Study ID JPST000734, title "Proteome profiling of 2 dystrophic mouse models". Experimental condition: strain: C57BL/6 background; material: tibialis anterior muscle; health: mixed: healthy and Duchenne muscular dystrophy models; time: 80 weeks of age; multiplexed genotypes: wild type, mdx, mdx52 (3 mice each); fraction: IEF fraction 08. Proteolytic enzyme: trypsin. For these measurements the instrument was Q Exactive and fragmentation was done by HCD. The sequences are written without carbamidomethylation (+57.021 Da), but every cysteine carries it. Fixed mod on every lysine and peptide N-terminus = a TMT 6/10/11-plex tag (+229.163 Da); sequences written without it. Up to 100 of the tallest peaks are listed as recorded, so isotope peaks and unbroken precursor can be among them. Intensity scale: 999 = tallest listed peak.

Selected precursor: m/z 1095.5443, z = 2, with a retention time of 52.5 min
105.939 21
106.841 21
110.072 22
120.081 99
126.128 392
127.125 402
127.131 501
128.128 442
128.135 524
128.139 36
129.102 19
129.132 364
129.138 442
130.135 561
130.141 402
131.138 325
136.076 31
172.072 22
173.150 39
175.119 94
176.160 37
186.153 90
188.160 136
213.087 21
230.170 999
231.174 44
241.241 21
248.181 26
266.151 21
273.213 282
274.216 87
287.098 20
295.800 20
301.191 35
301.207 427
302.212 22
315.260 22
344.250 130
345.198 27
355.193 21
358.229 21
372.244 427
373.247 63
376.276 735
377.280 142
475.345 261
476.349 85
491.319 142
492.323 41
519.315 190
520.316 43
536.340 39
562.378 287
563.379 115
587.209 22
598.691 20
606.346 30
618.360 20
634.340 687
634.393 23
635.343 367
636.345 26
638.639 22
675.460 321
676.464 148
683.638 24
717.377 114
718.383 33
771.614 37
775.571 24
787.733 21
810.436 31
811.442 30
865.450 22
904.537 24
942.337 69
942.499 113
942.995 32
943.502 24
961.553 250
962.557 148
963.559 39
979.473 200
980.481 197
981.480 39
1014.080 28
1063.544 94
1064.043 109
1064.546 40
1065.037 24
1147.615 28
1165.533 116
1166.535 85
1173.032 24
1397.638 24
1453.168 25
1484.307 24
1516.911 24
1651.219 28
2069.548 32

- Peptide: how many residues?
  Its length is 17 residues.

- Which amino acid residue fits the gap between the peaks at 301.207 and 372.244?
  The distance between the peaks is 71.037, which fits the residue mass of alanine (A), 71.037.

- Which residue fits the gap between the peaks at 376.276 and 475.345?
  Here the gap is 99.069, a match for valine (V) with its residue mass of 99.068.

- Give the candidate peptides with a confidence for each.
  AAFDM(+15.99)FDADGGGDISVK, firm

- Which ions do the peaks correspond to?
  120.081 -> imm(F) | 126.128 -> reporter | 127.125 -> reporter | 127.131 -> reporter | 128.128 -> reporter | 128.135 -> reporter | 128.139 -> reporter | 129.132 -> reporter | 129.138 -> reporter | 130.135 -> reporter | 130.141 -> reporter | 131.138 -> reporter | 172.072 -> internal GGG | 230.170 -> whole tag | 231.174 -> whole tag 13C | 273.213 -> a1 | 274.216 -> a1 13C | 287.098 -> internal DGGG | 301.207 -> b1 | 302.212 -> b1 13C | 344.250 -> a2 | 372.244 -> b2 | 373.247 -> b2 13C | 376.276 -> y1 | 377.280 -> y1 13C | 475.345 -> y2 | 476.349 -> y2 13C | 491.319 -> a3 | 492.323 -> a3 13C | 519.315 -> b3 | 520.316 -> b3 13C | 562.378 -> y3 | 563.379 -> y3 13C | 606.346 -> a4 | 634.340 -> b4 | 635.343 -> b4 13C | 636.345 -> b4 13C2 | 675.460 -> y4 | 676.464 -> y4 13C | 717.377 -> b5-CH4SO | 718.383 -> b5-CH4SO 13C | 904.537 -> y7 | 961.553 -> y8 | 962.557 -> y8 13C | 963.559 -> y8 13C2 | 979.473 -> b7-CH4SO | 980.481 -> b7-CH4SO 13C | 981.480 -> b7-CH4SO 13C2 | 1063.544 -> precursor-CH4SO²⁺ | 1064.043 -> precursor-CH4SO²⁺ 13C | 1064.546 -> precursor-CH4SO²⁺ 13C2 | 1147.615 -> y10 | 1165.533 -> b9-CH4SO | 1166.535 -> b9-CH4SO 13C